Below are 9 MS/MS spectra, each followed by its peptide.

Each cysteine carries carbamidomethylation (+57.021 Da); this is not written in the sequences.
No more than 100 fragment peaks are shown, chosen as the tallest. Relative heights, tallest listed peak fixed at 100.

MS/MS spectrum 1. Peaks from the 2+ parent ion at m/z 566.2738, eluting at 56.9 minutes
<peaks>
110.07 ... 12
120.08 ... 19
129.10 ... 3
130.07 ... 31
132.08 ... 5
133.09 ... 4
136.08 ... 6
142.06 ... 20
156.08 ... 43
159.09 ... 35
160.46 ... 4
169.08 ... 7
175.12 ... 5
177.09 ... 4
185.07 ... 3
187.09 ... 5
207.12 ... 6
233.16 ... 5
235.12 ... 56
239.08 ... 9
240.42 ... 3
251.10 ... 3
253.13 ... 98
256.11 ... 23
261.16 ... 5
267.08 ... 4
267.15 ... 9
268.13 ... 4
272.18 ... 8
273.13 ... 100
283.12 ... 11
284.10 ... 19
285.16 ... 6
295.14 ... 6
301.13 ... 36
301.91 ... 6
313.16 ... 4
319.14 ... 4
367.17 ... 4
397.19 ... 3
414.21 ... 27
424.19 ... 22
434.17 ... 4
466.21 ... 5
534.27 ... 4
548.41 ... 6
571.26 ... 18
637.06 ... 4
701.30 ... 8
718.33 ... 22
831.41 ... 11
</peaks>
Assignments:
156.08: y1 +H
253.13: y2 +P
367.17: y3 +N
424.19: y4 +G
571.26: y5 +F
718.33: y6 +F
831.41: y7 +L
301.13: b2 +NW
414.21: b3 +L
235.12: y2-H2O
701.30: y6-NH3
283.12: b2-H2O
284.10: b2-NH3
397.19: b3-NH3
273.13: a2
233.16: LF-CO internal
261.16: LF internal
267.15: FF-CO internal
295.14: FF internal
319.14: FGN internal
110.07: imm(H)
120.08: imm(F)
159.09: imm(W)
Peptide call: NWLFFGNPH (confidence 0.99)
Calculated monoisotopic mass: 1130.5298 Da; Cleavages seen: 7 of 8; Observed mass: 1130.533 Da; Order not fixed by the main ion series: N1-W2

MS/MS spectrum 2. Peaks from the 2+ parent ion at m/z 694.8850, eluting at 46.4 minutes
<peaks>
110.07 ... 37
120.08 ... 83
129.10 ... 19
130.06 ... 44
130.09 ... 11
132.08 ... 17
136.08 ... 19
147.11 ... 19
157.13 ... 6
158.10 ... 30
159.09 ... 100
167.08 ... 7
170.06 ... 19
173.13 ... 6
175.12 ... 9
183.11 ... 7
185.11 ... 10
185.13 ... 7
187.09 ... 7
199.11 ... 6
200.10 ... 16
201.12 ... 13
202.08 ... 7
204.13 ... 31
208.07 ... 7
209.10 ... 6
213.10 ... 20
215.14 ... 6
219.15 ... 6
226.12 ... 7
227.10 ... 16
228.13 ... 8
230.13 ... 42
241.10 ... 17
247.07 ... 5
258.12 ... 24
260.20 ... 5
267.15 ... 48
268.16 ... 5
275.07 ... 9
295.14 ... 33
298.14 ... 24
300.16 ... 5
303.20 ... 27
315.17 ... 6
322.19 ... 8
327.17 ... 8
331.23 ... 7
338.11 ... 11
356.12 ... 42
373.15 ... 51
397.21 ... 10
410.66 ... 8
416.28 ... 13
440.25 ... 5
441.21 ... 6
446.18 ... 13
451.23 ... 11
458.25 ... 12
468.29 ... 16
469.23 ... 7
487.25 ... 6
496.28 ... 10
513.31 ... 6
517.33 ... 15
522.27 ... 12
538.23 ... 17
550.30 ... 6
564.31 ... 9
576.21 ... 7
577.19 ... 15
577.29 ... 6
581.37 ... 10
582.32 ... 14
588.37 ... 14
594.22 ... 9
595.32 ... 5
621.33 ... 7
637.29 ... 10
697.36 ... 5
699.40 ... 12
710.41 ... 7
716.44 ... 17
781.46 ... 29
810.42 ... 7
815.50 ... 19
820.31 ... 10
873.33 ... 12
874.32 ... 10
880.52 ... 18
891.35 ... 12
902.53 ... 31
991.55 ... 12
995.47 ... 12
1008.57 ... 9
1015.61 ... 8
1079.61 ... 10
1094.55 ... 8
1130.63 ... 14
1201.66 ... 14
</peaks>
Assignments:
147.11: y1 +K
204.13: y2 +G
303.20: y3 +V
416.28: y4 +I
517.33: y5 +T
588.37: y6 +A
716.44: y7 +Q
815.50: y8 +V
902.53: y9 +S
1015.61: y10 +L
1130.63: y11 +D
1201.66: y12 +A
258.12: b2 +WA
373.15: b3 +D
129.10: y1-H2O
130.09: y1-NH3
699.40: y7-NH3
230.13: a2
300.16: ADL internal
315.17: SVQ internal
159.09: imm(W)
Peptide call: WADLSVQATIVGK with an M+1 precursor (confidence 0.99)
Calculated monoisotopic mass: 1386.7507 Da; Cleavages seen: 12 of 12; Observed mass: 1387.755 Da (M+1 peak); Order not fixed by the main ion series: none

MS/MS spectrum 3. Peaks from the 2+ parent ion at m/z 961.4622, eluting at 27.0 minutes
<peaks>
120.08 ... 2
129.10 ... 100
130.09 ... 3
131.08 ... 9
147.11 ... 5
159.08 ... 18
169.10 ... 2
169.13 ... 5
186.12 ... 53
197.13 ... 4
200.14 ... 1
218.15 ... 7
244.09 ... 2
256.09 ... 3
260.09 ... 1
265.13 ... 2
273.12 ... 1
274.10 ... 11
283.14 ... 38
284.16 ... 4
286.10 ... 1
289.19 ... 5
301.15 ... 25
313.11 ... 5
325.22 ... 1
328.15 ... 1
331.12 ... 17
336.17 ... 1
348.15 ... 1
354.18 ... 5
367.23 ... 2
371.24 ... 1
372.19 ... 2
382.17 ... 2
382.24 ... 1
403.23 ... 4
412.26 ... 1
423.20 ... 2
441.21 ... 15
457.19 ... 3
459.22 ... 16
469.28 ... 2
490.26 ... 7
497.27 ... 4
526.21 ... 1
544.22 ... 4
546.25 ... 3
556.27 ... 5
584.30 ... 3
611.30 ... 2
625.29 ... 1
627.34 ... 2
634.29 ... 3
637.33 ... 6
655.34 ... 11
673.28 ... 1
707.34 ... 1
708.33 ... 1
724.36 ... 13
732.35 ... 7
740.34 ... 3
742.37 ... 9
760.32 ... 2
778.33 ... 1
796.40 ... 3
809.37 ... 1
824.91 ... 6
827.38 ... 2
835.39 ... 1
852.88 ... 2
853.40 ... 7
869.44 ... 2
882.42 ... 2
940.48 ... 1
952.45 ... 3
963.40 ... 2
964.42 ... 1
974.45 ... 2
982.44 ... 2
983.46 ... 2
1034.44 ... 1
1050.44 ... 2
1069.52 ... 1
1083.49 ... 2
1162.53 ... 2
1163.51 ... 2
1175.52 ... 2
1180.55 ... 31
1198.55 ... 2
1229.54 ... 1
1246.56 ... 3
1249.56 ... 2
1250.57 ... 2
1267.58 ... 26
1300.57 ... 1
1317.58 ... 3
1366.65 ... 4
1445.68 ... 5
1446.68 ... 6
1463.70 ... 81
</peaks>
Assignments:
147.11: y1 +K
218.15: y2 +A
289.19: y3 +A
403.23: y4 +N
490.26: y5 +S
637.33: y6 +F
724.36: y7 +S
853.40: y8 +E
982.44: y9 +E
1083.49: y10 +T
1180.55: y11 +P
1267.58: y12 +S
634.29: y12++
1366.65: y13 +V
1463.70: y14 +P
732.35: y14++
796.40: y15++ +K
824.91: y16++ +G
882.42: y17++ +D
159.08: b2 +SA
274.10: b3 +D
331.12: b4 +G
459.22: b5 +K
556.27: b6 +P
655.34: b7 +V
742.37: b8 +S
1069.52: b11 +PTE
1198.55: b12 +E
852.88: b17++
129.10: y1-H2O
130.09: y1-NH3
200.14: y2-H2O
707.34: y7-NH3
835.39: y8-H2O
1162.53: y11-H2O
1163.51: y11-NH3
1249.56: y12-H2O
625.29: y12-H2O++
1445.68: y14-H2O
1446.68: y14-NH3
256.09: b3-H2O
313.11: b4-H2O
441.21: b5-H2O
131.08: a2
627.34: a7
952.45: p-H2O++
169.13: PV-CO internal
186.12: GK internal
197.13: PV internal
244.09: ADG internal
273.12: SNA internal
284.16: PVS internal
301.15: DGK internal
325.22: KPV internal
328.15: PTE internal
372.19: ADGK internal
382.24: GKPV internal
412.26: KPVS internal
457.19: PTEE internal
544.22: PTEES internal
611.30: PVSPTE internal
120.08: imm(F)
1250.57: y12-H2O isotope
Peptide call: SADGKPVSPTEESFSNAAK (confidence 0.99)
Calculated monoisotopic mass: 1920.9065 Da; Cleavages seen: 17 of 18; Observed mass: 1920.910 Da; Order not fixed by the main ion series: S1-A2

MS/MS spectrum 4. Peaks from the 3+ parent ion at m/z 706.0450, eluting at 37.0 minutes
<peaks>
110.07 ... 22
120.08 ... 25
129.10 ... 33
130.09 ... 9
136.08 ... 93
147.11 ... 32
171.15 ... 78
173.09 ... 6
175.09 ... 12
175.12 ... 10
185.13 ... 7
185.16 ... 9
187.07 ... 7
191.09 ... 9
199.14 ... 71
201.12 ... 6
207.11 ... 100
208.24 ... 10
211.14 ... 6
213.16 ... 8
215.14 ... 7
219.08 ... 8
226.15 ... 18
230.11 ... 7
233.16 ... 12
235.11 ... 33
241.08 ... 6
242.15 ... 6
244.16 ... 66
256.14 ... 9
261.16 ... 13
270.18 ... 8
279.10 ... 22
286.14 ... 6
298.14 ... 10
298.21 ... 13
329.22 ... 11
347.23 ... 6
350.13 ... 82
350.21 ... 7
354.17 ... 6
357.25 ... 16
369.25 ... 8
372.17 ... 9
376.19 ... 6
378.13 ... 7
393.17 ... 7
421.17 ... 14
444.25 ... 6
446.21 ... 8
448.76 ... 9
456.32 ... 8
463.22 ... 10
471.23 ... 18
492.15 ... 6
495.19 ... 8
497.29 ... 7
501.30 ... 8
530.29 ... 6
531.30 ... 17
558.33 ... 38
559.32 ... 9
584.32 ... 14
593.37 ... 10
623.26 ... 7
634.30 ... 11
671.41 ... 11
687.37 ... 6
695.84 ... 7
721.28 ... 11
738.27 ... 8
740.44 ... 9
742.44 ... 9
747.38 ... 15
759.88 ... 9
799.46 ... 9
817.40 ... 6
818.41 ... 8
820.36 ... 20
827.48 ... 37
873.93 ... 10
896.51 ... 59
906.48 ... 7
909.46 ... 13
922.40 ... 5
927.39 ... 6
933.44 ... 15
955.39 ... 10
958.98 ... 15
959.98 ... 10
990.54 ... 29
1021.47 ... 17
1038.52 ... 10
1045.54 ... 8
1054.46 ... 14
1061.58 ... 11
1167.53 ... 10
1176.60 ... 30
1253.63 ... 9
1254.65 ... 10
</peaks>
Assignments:
147.11: y1 +K
501.30: y5
558.33: y6 +G
671.41: y7 +I
742.44: y8 +A
799.46: y9 +G
896.51: y10 +P
448.76: y10++
1253.63: y14
695.84: y15++ +H
759.88: y17++ +AG
817.40: y18++ +D
873.93: y19++ +I
909.46: y20++ +A
958.98: y21++ +V
199.14: b2 +VV
298.21: b3 +V
369.25: b4 +A
129.10: y1-H2O
130.09: y1-NH3
242.15: y5-H2O++
171.15: a2
270.18: VVA internal
110.07: imm(H)
Peptide call: VVVAIDAGHGGQDPGAIGPSGLK with an M+1 precursor (confidence 0.99)
Calculated monoisotopic mass: 2114.1120 Da; Cleavages seen: 14 of 22; Observed mass: 2115.113 Da (M+1 peak); Order not fixed by the main ion series: A7-G8, G10-D13, P19-L22

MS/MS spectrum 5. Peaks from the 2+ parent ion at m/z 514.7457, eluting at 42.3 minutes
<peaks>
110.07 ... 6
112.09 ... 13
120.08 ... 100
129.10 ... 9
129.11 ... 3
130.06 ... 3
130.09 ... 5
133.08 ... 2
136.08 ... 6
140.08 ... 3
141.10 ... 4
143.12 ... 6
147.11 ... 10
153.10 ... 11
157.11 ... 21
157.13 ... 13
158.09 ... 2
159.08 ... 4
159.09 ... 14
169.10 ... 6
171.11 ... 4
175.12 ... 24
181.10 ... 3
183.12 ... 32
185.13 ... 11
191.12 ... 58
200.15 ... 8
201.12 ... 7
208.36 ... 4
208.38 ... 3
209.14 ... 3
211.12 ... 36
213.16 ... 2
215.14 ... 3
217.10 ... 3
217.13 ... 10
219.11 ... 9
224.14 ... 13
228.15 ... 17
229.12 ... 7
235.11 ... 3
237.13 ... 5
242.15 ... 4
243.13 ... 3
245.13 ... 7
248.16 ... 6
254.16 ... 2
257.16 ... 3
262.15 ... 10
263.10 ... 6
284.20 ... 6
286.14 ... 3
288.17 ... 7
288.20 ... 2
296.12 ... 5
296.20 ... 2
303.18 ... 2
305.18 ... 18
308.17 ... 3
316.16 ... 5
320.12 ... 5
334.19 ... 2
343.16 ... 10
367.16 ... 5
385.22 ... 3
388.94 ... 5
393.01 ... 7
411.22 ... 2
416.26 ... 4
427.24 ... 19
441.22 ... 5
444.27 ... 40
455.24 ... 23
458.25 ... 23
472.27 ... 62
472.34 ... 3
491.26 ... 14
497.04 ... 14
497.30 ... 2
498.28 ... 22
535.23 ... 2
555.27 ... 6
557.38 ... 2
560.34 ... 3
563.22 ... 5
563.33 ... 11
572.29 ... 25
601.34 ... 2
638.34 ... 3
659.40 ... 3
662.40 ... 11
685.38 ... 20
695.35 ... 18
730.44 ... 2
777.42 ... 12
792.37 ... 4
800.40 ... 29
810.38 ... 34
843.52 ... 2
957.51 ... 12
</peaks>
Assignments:
147.11: y1 +K
248.16: y2 +T
305.18: y3 +G
491.26: y4 +W
638.34: y5 +F
695.35: y6 +G
810.38: y7 +D
219.11: b2 +AF
129.10: y1-H2O
130.09: y1-NH3
792.37: y7-H2O
191.12: a2
320.12: FDG internal
120.08: imm(F)
159.09: imm(W)
Peptide call: AFDGFWGTK (confidence 0.98)
Calculated monoisotopic mass: 1027.4763 Da; Cleavages seen: 7 of 8; Observed mass: 1027.477 Da; Order not fixed by the main ion series: A1-F2

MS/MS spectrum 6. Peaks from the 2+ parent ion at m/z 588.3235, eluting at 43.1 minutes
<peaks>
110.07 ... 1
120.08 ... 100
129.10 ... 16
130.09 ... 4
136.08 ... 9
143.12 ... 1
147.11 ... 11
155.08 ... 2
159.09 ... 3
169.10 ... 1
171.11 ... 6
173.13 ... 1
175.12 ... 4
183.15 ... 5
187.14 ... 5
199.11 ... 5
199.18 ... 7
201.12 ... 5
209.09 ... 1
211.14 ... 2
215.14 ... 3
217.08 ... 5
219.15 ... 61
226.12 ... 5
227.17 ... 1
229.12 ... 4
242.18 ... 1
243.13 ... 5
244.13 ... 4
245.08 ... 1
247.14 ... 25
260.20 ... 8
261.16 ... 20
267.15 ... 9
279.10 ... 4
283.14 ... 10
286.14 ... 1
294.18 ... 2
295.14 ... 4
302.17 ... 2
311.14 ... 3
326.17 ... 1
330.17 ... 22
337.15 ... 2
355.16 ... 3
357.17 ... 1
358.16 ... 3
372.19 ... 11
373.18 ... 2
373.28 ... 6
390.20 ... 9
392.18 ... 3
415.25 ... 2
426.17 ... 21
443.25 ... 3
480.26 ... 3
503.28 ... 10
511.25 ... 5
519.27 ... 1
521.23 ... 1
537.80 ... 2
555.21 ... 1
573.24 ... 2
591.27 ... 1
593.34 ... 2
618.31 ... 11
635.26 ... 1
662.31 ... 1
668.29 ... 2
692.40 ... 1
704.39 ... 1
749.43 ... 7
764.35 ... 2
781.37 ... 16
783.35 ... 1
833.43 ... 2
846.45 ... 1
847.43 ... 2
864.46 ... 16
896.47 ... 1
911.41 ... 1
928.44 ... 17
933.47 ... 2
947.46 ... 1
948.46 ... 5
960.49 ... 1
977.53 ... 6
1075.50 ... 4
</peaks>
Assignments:
175.12: y1 +R
480.26: y4 +GFT
593.34: y5 +I
692.40: y6 +V
749.43: y7 +G
864.46: y8 +N[+0.9840]
977.53: y9 +L
537.80: y10++ +P
199.11: b2 +TP
846.45: y8-H2O
847.43: y8-NH3
294.18: b3-H2O
171.11: a2
286.14: LN[+0.9840]G internal
326.17: PLN[+0.9840] internal
120.08: imm(F)
Peptide call: TPLN[+0.9840]GVIGFTR (confidence 0.95)
Calculated monoisotopic mass: 1174.6346 Da; Cleavages seen: 8 of 10; Observed mass: 1174.632 Da; Order not fixed by the main ion series: G8-T10

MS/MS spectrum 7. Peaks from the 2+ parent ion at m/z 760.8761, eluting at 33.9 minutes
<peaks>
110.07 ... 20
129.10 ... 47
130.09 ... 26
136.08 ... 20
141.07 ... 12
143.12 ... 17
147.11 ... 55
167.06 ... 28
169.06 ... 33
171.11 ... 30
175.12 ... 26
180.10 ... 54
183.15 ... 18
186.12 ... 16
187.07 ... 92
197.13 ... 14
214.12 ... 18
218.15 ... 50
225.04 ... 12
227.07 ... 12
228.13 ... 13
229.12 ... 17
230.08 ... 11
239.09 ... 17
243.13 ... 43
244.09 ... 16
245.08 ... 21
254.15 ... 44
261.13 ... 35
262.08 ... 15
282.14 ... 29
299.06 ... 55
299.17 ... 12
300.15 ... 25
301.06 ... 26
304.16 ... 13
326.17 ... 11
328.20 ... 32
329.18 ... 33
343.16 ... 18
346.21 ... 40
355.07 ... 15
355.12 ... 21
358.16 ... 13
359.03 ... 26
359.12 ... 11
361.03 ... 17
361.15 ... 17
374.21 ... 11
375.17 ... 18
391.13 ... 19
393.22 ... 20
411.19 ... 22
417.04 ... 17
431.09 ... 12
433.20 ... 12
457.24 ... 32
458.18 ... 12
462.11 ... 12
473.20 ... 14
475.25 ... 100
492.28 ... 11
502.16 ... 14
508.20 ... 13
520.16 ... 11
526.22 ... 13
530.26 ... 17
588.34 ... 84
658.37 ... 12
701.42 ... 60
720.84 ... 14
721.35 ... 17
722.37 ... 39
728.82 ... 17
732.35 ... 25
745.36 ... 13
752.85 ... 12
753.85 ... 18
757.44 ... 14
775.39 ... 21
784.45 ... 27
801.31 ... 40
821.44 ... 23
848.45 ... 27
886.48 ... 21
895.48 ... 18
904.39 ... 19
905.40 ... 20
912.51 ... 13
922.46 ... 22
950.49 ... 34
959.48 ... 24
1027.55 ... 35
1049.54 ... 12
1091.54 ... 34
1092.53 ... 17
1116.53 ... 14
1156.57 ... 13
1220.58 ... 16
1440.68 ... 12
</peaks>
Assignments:
147.11: y1 +K
218.15: y2 +A
346.21: y3 +Q
475.25: y4 +E
588.34: y5 +L
701.42: y6 +I
848.45: y7 +M[+15.9949]
1091.54: y9 +DQ
1220.58: y10 +E
187.07: b2 +EG
300.15: b3 +L
129.10: y1-H2O
130.09: y1-NH3
328.20: y3-H2O
329.18: y3-NH3
457.24: y4-H2O
784.45: y7-CH4SO
912.51: y8-CH4SO
959.48: y8-NH3
1027.55: y9-CH4SO
169.06: b2-H2O
282.14: b3-H2O
411.19: b4-H2O
526.22: b5-H2O
801.31: b7-H2O
358.16: LED internal
374.21: M[+15.9949]IL internal
391.13: DQM[+15.9949] internal
Peptide call: EGLEDQM[+15.9949]ILEQAK with an M+1 precursor (confidence 0.99)
Calculated monoisotopic mass: 1518.7236 Da; Cleavages seen: 10 of 12; Observed mass: 1519.738 Da (M+1 peak); Order not fixed by the main ion series: E1-G2, D5-Q6

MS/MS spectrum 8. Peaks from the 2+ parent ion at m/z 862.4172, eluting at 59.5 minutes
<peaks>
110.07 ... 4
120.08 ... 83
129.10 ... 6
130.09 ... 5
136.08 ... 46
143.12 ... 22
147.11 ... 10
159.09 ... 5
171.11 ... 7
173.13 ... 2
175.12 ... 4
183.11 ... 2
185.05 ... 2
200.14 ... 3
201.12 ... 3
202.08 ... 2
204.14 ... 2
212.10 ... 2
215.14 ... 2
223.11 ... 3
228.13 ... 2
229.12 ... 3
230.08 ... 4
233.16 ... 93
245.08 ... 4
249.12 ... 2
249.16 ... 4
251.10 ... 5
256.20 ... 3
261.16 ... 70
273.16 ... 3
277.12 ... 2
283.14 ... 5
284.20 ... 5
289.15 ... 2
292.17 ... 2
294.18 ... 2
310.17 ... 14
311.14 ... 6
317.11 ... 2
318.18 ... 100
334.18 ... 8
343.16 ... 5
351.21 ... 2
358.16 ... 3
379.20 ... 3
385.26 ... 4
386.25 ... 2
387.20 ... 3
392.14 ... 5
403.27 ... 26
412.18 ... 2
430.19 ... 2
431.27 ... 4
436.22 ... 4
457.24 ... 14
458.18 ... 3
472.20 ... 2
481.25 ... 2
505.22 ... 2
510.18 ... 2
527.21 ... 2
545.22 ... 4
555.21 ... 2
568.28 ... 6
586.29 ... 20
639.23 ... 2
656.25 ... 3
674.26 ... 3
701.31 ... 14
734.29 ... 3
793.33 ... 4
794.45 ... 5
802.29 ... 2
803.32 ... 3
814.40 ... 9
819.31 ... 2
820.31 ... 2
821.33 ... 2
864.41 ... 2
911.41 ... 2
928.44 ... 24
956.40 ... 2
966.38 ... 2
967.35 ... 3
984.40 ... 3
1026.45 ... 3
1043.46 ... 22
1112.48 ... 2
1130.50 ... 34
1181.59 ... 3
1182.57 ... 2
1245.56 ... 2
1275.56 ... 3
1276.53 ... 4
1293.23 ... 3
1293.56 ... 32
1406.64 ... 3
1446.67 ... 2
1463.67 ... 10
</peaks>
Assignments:
147.11: y1 +K
310.17: y2 +Y
457.24: y3 +F
586.29: y4 +E
701.31: y5 +D
814.40: y6 +L
928.44: y7 +N
1043.46: y8 +N[+0.9840]
1130.50: y9 +S
1293.56: y10 +Y
1406.64: y11 +I
1463.67: y12 +G
261.16: b2 +FL
318.18: b3 +G
431.27: b4 +I
129.10: y1-H2O
130.09: y1-NH3
292.17: y2-H2O
568.28: y4-H2O
911.41: y7-NH3
1112.48: y9-H2O
1275.56: y10-H2O
1276.53: y10-NH3
233.16: a2
403.27: a4
143.12: LG-CO internal
171.11: LG internal
200.14: NL-CO internal
201.12: LD-CO internal
202.08: N[+0.9840]N-CO internal
223.11: YS-CO internal
228.13: NL internal
229.12: LD internal
230.08: N[+0.9840]N internal
245.08: DE internal
249.12: EF-CO internal
251.10: YS internal
277.12: EF internal
283.14: FY-CO internal
284.20: LGI internal
311.14: FY internal
317.11: SN[+0.9840]N internal
334.18: GIY internal
343.16: N[+0.9840]NL internal
358.16: LDE internal
392.14: DEF internal
430.19: SN[+0.9840]NL internal
458.18: N[+0.9840]NLD internal
555.21: DEFY internal
120.08: imm(F)
136.08: imm(Y)
Peptide call: FLGIYSN[+0.9840]NLDEFYK (confidence 0.99)
Calculated monoisotopic mass: 1722.8141 Da; Cleavages seen: 12 of 13; Observed mass: 1722.820 Da; Order not fixed by the main ion series: F1-L2

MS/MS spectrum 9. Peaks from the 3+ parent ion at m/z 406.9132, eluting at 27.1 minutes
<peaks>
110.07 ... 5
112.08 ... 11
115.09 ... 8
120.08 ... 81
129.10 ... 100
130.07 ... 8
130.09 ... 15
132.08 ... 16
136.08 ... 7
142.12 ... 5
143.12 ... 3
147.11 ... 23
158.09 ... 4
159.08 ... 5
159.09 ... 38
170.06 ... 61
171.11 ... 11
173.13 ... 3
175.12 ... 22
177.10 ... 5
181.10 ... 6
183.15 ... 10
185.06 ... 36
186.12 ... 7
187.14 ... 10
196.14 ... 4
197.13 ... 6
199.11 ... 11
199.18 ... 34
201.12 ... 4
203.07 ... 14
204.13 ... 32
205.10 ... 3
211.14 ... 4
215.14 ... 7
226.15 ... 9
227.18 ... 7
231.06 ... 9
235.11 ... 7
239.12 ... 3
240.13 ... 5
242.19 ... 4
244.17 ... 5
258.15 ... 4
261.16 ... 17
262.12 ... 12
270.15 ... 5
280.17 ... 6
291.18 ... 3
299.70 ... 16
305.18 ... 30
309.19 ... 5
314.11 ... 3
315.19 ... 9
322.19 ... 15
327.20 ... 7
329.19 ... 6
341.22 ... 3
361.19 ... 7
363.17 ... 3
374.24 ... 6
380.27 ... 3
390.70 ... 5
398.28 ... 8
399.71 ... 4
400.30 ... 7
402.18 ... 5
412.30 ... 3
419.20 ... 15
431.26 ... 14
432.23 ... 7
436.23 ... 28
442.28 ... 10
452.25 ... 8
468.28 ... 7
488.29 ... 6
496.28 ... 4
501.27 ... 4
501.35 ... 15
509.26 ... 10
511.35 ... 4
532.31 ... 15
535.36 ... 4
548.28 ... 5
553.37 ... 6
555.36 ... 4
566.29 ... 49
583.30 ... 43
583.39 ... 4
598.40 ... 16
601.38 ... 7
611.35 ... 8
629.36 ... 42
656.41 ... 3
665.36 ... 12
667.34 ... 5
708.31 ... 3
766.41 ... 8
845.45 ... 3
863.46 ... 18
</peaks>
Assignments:
147.11: y1 +K
204.13: y2 +G
305.18: y3 +T
452.25: y4 +F
509.26: y5 +G
566.29: y6 +G
665.36: y7 +V
766.41: y8 +T
863.46: y9 +P
432.23: y9++
496.28: y10++ +K
227.18: b2 +LI
553.37: b5 +KPT
129.10: y1-H2O
130.09: y1-NH3
186.12: y2-H2O
548.28: y6-H2O
845.45: y9-H2O
535.36: b5-H2O
199.18: a2
240.13: TVG-H2O internal
258.15: TVG internal
262.12: GGF internal
309.19: KPT-H2O internal
327.20: KPT internal
363.17: GGFT internal
120.08: imm(F)
Peptide call: LIKPTVGGFTGK with an M+1 precursor (confidence 0.99)
Calculated monoisotopic mass: 1216.7180 Da; Cleavages seen: 10 of 11; Observed mass: 1217.718 Da (M+1 peak); Order not fixed by the main ion series: none

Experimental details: Proteolytic enzyme: trypsin. Mass spectrometer: Q Exactive. Fragmentation method: HCD.